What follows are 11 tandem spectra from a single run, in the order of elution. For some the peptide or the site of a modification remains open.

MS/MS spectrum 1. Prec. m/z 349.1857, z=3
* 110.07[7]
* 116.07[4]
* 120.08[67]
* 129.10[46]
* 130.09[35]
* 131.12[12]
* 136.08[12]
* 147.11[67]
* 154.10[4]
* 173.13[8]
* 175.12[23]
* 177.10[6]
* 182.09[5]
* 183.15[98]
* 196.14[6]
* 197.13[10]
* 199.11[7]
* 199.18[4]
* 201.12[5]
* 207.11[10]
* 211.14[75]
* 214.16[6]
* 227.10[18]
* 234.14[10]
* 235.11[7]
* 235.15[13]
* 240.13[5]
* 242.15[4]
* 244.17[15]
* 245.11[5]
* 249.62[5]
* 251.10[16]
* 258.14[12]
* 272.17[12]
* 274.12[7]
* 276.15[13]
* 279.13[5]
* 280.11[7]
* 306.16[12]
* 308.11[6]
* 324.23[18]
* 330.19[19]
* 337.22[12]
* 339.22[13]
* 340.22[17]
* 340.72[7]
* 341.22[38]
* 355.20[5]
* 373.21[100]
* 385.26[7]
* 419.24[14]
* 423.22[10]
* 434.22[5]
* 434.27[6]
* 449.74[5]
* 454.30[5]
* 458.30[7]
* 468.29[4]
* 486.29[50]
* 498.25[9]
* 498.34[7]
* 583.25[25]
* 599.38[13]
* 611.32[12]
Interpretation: FSTVIH[+57.0215]ER - outside chance; else FSTVIHE[+57.0215]R - outside chance
Too few site-determining ions to place the modification firmly.
Fragment ions for the leading candidate:
* 110.07 = imm H
* 120.08 = imm F
* 175.12 = y1
* 207.11 = a2
* 235.11 = b2
* 249.62 = y3^2
* 306.16 = y4^2
* 449.74 = y7^2
* 498.25 = y3
* 611.32 = y4

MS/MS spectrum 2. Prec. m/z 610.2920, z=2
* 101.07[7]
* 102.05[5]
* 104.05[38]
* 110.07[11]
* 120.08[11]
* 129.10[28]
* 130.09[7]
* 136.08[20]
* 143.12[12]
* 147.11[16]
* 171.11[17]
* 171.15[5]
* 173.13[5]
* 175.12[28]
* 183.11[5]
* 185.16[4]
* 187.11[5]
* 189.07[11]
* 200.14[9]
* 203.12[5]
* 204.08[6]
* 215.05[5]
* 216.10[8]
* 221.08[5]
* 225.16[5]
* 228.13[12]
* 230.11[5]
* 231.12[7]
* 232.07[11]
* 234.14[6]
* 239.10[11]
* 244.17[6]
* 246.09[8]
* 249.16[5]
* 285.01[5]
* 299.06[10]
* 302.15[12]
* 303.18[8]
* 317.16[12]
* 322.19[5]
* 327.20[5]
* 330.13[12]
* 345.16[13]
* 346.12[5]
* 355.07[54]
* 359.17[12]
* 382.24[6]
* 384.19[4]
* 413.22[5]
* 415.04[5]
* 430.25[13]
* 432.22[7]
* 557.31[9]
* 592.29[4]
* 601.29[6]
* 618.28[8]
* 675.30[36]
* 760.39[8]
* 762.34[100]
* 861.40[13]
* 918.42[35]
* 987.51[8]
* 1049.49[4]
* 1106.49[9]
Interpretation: LGMGVSGGEEGAR - secure
Fragment ions:
* 102.05 = imm E
* 104.05 = imm M
* 143.12 = a2
* 171.11 = b2
* 175.12 = y1
* 187.11 = int VS
* 189.07 = int GM
* 246.09 = int GMG
* 302.15 = b3
* 303.18 = y3
* 345.16 = int GMGV
* 359.17 = b4
* 432.22 = y4
* 618.28 = y6
* 675.30 = y7
* 762.34 = y8
* 861.40 = y9
* 918.42 = y10
* 1106.49 = y12

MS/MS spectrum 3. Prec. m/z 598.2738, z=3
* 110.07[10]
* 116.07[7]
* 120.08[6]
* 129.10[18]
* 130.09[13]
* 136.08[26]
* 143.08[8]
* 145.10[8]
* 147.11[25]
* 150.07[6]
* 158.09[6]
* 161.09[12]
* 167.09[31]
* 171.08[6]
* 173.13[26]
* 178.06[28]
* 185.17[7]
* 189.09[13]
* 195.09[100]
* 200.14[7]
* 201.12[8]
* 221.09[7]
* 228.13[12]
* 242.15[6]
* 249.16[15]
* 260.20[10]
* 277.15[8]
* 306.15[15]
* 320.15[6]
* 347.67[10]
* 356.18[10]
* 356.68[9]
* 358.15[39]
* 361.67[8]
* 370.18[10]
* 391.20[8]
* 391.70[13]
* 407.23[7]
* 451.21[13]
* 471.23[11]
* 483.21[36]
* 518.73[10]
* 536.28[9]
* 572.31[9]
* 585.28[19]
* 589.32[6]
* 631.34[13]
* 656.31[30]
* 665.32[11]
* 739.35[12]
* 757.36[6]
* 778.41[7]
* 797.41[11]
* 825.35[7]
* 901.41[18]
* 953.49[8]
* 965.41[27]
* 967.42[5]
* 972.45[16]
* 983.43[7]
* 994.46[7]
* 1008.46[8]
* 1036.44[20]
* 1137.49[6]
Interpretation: GHYLNATAGT[-18.0106]C[+57.0215]EEM[+15.9949]IK - uncertain; else GHYLNATAGT[-18.0106]C[+57.0215]EEM[+15.9949]LK - uncertain
Mass alone cannot separate the I and L versions.
Fragment ions for the leading candidate:
* 110.07 = imm H
* 129.10 = y1-18
* 130.09 = y1-17
* 136.08 = imm Y
* 147.11 = y1
* 167.09 = a2
* 195.09 = b2
* 200.14 = int LN-28
* 228.13 = int LN
* 249.16 = int YL-28
* 260.20 = y2
* 277.15 = int YL
* 358.15 = b3
* 370.18 = b7-18^2
* 391.20 = int YLN
* 407.23 = y3
* 451.21 = y8-64^2
* 471.23 = b4
* 483.21 = y8^2
* 518.73 = y9^2
* 536.28 = y4
* 585.28 = b5
* 656.31 = b6
* 665.32 = y5
* 739.35 = b7-18
* 757.36 = b7
* 825.35 = y6
* 901.41 = y8-64
* 965.41 = y8
* 972.45 = y9-64
* 1036.44 = y9
* 1137.49 = y10

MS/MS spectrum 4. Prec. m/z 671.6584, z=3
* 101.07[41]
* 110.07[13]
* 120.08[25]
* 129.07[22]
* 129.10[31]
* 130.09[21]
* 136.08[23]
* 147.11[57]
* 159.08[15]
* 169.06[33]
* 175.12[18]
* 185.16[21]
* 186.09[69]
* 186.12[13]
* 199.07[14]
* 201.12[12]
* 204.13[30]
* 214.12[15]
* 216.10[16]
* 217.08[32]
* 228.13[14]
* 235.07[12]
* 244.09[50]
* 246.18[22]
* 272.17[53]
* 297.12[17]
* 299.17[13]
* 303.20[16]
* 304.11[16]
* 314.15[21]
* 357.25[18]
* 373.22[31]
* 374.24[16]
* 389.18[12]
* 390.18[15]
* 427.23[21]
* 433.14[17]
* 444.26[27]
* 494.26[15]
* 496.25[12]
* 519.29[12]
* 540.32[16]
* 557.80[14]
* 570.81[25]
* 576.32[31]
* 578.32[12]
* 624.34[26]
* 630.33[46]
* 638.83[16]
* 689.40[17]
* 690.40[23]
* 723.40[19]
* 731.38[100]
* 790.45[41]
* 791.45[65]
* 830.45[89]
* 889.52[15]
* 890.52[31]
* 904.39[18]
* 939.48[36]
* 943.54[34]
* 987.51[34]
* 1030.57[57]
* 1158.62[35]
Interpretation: SALC[+57.0215]EATGANVSEVSYAVGK - probable
Fragment ions:
* 129.10 = y1-18
* 130.09 = y1-17
* 136.08 = imm Y
* 147.11 = y1
* 159.08 = b2
* 186.12 = y2-18
* 204.13 = y2
* 303.20 = y3
* 374.24 = y4
* 624.34 = y6
* 723.40 = y7
* 939.48 = y9

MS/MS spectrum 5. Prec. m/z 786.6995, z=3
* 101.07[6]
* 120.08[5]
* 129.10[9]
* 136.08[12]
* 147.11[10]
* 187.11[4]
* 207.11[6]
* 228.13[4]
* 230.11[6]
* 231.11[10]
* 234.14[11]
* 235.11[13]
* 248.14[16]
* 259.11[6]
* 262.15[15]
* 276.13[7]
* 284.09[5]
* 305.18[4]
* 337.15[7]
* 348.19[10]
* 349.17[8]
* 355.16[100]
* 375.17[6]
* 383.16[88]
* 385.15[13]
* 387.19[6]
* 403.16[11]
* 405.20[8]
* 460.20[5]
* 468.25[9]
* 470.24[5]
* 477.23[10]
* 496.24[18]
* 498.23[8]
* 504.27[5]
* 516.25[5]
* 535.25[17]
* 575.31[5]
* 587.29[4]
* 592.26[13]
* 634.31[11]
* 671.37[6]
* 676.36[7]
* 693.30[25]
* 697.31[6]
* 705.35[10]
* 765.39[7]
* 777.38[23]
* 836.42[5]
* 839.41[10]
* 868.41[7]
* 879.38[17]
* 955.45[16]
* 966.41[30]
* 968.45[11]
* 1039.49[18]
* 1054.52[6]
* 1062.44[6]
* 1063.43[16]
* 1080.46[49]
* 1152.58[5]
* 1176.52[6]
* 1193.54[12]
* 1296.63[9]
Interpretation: SALC[+57.0215]EATGADVTQVSYAVGTDSR - probable
Fragment ions:
* 101.07 = imm Q
* 136.08 = imm Y
* 262.15 = y2
* 535.25 = y5
* 634.31 = y6
* 705.35 = y7
* 868.41 = y8
* 955.45 = y9
* 1054.52 = y10
* 1176.52 = b12

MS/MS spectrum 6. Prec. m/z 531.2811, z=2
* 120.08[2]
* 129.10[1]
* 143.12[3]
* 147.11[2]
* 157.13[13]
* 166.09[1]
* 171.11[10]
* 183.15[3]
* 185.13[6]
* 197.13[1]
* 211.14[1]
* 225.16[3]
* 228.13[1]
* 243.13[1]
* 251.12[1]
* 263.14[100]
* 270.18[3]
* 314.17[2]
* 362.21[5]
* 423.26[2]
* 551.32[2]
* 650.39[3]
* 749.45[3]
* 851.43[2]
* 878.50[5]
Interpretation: PLEGGVASGFK - outside chance
Fragment ions:
* 120.08 = imm F
* 129.10 = y1-18
* 147.11 = y1
* 183.15 = a2
* 211.14 = b2
* 851.43 = y9

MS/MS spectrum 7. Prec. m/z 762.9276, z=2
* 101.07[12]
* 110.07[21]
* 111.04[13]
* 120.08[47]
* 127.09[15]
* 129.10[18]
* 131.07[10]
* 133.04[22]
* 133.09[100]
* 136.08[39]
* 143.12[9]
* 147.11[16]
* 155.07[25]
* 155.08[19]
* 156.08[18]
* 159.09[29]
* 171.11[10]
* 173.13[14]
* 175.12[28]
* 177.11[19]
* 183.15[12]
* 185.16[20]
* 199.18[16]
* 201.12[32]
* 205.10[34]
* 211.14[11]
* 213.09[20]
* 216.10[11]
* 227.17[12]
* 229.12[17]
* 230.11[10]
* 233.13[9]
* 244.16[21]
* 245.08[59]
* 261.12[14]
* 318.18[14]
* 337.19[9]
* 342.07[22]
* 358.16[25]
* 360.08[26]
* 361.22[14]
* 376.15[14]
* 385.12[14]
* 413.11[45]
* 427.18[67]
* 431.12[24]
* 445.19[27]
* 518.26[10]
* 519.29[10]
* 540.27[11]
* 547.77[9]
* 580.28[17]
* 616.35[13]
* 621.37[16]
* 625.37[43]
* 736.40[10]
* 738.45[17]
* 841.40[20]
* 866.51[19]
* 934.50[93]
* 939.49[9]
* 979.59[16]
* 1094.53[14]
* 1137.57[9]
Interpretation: LGPN[+0.9840]YLQLPVNAPK - favoured; else LGPNYLQLPVNAPK with an M+1 precursor - outside chance
Deamidation and a 13C precursor both add about 1 Da.
Fragment ions for the leading candidate:
* 101.07 = imm Q
* 129.10 = y1-18
* 136.08 = imm Y
* 143.12 = a2
* 147.11 = y1
* 171.11 = b2
* 244.16 = y2
* 361.22 = y7-17^2
* 625.37 = y6
* 738.45 = y7
* 866.51 = y8
* 979.59 = y9

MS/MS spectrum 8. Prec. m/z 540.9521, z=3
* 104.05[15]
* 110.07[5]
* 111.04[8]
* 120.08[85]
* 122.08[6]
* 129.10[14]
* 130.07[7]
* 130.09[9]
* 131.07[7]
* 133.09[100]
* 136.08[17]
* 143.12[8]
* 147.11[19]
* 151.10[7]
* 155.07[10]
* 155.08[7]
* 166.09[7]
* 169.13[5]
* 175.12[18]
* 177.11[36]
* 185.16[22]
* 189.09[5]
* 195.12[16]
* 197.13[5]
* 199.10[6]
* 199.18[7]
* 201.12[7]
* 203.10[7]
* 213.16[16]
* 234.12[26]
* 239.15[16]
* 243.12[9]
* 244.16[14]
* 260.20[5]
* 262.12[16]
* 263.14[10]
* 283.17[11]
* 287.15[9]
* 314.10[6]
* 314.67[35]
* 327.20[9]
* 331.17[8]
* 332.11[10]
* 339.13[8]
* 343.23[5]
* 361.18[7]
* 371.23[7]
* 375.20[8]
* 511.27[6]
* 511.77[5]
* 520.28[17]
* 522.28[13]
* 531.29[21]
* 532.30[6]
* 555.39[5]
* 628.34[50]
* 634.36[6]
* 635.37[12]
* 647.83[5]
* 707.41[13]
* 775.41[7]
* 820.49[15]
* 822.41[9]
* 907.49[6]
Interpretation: IVLSGGSTMFPGIADR - probable
Fragment ions:
* 104.05 = imm M
* 120.08 = imm F
* 175.12 = y1
* 185.16 = a2
* 213.16 = b2
* 314.67 = y6^2
* 361.18 = y3
* 531.29 = y5
* 628.34 = y6
* 775.41 = y7

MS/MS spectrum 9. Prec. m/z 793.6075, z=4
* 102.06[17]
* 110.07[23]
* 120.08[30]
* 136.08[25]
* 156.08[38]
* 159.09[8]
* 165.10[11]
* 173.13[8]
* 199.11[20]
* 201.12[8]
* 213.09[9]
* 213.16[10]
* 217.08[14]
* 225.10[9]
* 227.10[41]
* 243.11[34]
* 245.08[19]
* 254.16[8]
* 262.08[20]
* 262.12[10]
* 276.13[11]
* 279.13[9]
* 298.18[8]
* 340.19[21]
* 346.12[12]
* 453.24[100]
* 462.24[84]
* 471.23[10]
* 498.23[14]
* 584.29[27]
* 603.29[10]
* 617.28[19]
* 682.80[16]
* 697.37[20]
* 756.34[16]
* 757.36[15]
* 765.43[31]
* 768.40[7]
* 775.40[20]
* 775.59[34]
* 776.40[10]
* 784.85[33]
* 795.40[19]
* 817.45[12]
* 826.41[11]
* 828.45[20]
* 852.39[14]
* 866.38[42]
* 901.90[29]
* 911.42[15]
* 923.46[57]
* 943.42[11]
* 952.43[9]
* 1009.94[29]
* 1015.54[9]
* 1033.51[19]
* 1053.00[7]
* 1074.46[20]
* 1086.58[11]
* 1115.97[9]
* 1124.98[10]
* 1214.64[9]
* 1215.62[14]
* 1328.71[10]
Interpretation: RPEDIGAGDQGHMFGYATDETPELMPLSH - secure
Fragment ions:
* 102.06 = imm E
* 110.07 = imm H
* 120.08 = imm F
* 136.08 = imm Y
* 156.08 = y1
* 173.13 = int LS-28
* 199.11 = int TP
* 201.12 = int LS
* 217.08 = int TD
* 225.10 = y2-18
* 227.10 = int PE
* 243.11 = y2
* 245.08 = int ED
* 254.16 = b2
* 298.18 = int PLS
* 340.19 = y6-18^2
* 346.12 = int TDE
* 453.24 = y4
* 462.24 = y8^2
* 471.23 = int PELM
* 498.23 = b4
* 584.29 = y5
* 617.28 = b12^2
* 682.80 = b13^2
* 697.37 = y6
* 756.34 = b14^2
* 784.85 = b15^2
* 826.41 = y7
* 866.38 = b16^2
* 901.90 = b17^2
* 911.42 = b9
* 923.46 = y8
* 943.42 = b18-18^2
* 952.43 = b18^2
* 1009.94 = b19^2
* 1074.46 = b20^2
* 1115.97 = b21-18^2
* 1124.98 = b21^2

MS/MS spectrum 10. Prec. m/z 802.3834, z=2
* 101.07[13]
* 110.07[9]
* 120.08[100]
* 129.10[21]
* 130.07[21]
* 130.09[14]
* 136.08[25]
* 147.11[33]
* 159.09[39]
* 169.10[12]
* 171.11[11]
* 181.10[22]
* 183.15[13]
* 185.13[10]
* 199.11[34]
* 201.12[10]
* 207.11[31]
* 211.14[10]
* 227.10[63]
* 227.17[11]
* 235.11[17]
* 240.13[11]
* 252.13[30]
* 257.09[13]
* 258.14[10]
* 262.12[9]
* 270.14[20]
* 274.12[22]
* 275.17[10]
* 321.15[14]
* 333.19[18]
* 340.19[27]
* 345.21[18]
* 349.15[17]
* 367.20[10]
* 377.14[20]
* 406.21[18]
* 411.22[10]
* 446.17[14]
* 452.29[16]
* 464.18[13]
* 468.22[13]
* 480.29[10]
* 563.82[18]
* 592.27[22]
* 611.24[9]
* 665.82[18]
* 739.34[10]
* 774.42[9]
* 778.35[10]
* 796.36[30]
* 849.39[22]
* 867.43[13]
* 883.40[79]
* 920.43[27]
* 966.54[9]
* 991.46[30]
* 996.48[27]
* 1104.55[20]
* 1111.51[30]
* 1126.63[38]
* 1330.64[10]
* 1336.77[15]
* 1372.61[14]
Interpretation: WSPELAAAC[+57.0215]E[+57.0215]VWK - favoured
Fragment ions:
* 129.10 = y1-18
* 130.09 = y1-17
* 147.11 = y1
* 159.09 = imm W
* 274.12 = b2
* 333.19 = y2
* 665.82 = y11^2
* 778.35 = y5
* 849.39 = y6
* 920.43 = y7
* 991.46 = y8
* 1104.55 = y9
* 1330.64 = y11

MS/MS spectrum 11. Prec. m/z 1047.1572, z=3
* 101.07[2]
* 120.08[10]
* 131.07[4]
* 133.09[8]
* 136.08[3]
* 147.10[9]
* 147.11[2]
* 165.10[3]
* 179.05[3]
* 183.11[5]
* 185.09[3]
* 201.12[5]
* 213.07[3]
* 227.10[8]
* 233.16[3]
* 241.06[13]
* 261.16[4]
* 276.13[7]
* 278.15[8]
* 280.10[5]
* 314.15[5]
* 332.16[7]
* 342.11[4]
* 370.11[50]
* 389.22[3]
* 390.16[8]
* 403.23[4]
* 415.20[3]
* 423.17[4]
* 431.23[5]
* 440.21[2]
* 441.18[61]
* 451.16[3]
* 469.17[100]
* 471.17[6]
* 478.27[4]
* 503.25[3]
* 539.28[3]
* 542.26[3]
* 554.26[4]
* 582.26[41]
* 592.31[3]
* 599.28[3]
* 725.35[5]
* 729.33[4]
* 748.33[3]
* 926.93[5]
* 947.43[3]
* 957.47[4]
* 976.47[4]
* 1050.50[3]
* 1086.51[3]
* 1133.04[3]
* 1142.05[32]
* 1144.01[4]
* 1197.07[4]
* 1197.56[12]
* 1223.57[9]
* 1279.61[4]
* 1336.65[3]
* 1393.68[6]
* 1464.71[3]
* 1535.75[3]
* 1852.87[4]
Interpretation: C[+39.9949]PEVLFQPSFVGMEAAGIHETTYNSIMK - favoured
Fragment ions:
* 101.07 = imm Q
* 120.08 = imm F
* 136.08 = imm Y
* 147.11 = y1
* 183.11 = int SI-18
* 185.09 = int PS
* 201.12 = int SI
* 213.07 = a2
* 227.10 = int PE
* 233.16 = int LF-28
* 241.06 = b2
* 261.16 = int LF
* 276.13 = int FQ
* 278.15 = y2
* 314.15 = int PSF-18
* 332.16 = int PSF
* 342.11 = a3
* 370.11 = b3
* 389.22 = int LFQ
* 431.23 = int PSFV
* 441.18 = a4
* 451.16 = b4-18
* 469.17 = b4
* 478.27 = y4
* 554.26 = a5
* 582.26 = b5
* 592.31 = y5
* 729.33 = b6
* 926.93 = y17^2
* 957.47 = y8
* 976.47 = y18^2
* 1086.51 = y9
* 1133.04 = y21-18^2
* 1142.05 = y21^2
* 1197.07 = y22-18^2
* 1197.56 = y22-17^2
* 1223.57 = y10
* 1279.61 = y23^2
* 1336.65 = y11
* 1393.68 = y12
* 1464.71 = y13
* 1535.75 = y14
* 1852.87 = y17

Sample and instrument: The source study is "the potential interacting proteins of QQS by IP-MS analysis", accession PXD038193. The sample material stems from Arabidopsis thaliana. Recorded for this sample: material: anthers; time: flower stage 12-15; genotype: QQS overexpression (35S:QQS-Flag); extract: anti-FLAG immunoprecipitation. Peptides were generated by digestion with trypsin. How were the spectra acquired? On LTQ, using HCD.